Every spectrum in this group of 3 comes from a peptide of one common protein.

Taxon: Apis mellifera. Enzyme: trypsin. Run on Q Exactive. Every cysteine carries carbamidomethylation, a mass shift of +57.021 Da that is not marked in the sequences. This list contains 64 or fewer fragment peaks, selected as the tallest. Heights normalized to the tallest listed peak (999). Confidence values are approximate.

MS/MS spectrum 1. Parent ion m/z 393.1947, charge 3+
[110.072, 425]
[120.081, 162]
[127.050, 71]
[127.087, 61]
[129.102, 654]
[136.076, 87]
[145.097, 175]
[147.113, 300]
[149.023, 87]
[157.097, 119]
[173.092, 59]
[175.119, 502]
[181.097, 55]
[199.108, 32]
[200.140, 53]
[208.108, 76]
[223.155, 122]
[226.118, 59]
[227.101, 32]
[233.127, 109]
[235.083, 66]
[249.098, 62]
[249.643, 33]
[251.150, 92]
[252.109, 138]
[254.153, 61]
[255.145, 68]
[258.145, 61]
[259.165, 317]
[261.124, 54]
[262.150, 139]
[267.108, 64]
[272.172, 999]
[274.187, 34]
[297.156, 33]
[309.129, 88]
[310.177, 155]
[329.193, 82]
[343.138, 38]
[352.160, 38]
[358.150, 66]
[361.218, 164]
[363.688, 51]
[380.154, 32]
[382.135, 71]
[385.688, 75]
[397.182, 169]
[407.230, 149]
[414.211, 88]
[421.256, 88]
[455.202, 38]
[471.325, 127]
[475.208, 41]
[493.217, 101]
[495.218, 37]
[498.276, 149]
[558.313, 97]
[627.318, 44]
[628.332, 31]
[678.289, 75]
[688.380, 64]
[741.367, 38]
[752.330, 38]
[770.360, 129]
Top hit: NHGPSANIDPR (0.99)
Fragment annotation:
  175.119 y1
  272.172 y2
  252.109 b2
  309.129 b3
  493.217 b5
  678.289 b7
  255.145 y2-NH3
  235.083 b2-NH3
  475.208 b5-H2O
  110.072 immonium H

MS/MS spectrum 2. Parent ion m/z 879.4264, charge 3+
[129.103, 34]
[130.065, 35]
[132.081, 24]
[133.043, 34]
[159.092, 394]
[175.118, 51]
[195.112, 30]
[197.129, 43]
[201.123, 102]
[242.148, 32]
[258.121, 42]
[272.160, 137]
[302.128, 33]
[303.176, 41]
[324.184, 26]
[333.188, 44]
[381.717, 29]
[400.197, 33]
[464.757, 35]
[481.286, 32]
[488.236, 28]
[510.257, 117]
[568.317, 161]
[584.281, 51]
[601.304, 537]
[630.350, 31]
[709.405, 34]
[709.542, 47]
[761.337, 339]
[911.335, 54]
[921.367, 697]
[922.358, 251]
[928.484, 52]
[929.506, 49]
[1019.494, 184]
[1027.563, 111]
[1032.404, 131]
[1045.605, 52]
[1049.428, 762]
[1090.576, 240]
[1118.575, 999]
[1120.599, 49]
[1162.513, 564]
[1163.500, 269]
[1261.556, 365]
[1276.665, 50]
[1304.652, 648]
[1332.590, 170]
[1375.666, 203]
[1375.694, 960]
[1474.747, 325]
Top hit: RPVQSPPPCVWAVIQCCPSNQR (0.99)
Fragment annotation:
  175.118 y1
  303.176 y2
  601.304 y5
  761.337 y6
  921.367 y7
  1049.428 y8
  1162.513 y9
  1261.556 y10
  1332.590 y11
  481.286 b4
  568.317 b5
  333.188 b6²⁺
  381.717 b7²⁺
  1019.494 b9
  510.257 b9²⁺
  1118.575 b10
  1304.652 b11
  1375.694 b12
  1474.747 b13
  400.197 y3-NH3
  584.281 y5-NH3
  1032.404 y8-NH3
  324.184 b6-H2O²⁺
  1090.576 a10
  1276.665 a11
  195.112 int PP
  197.129 int PV
  242.148 int IQ
  258.121 int WA
  133.043 immonium C(cam)
  159.092 immonium W

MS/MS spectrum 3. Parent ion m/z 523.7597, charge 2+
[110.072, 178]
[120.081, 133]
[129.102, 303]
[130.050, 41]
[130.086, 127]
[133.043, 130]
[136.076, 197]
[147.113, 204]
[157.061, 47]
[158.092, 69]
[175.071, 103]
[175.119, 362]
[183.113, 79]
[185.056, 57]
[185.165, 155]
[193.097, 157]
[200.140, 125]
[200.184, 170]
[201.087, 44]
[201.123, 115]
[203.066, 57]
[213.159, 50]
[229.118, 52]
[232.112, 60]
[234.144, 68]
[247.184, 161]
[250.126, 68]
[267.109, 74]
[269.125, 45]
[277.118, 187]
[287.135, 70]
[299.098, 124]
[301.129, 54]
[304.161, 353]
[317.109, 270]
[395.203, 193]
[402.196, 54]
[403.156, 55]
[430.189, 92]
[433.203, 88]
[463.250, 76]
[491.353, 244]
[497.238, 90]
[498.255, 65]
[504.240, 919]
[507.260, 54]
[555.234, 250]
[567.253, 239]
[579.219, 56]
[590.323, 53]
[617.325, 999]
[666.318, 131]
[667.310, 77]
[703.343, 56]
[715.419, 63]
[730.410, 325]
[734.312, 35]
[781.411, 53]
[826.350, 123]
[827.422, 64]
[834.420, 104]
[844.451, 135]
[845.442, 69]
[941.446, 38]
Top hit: DSNLIAEER (0.99)
Fragment annotation:
  175.119 y1
  304.161 y2
  433.203 y3
  504.240 y4
  617.325 y5
  730.410 y6
  844.451 y7
  203.066 b2
  317.109 b3
  430.189 b4
  158.092 y1-NH3
  287.135 y2-NH3
  827.422 y7-NH3
  185.056 b2-H2O
  299.098 b3-H2O
  175.071 a2
  402.196 a4
  201.087 int AE
Apparently also in the isolation window: GYCVGDGYR, charge 2, m/z 523.72; its peaks: y3 395.203, y5 567.253, y6 666.318, y7 826.350

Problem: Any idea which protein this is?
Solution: Trichohyalin isoform X1 (LOC102654166, A0A7M7MQD8).

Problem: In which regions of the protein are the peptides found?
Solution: DSNLIAEER (482-490), NHGPSANIDPR (569-579), RPVQSPPPCVWAVIQCCPSNQR (784-805).

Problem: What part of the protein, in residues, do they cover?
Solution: 42 out of 851 residues (5%).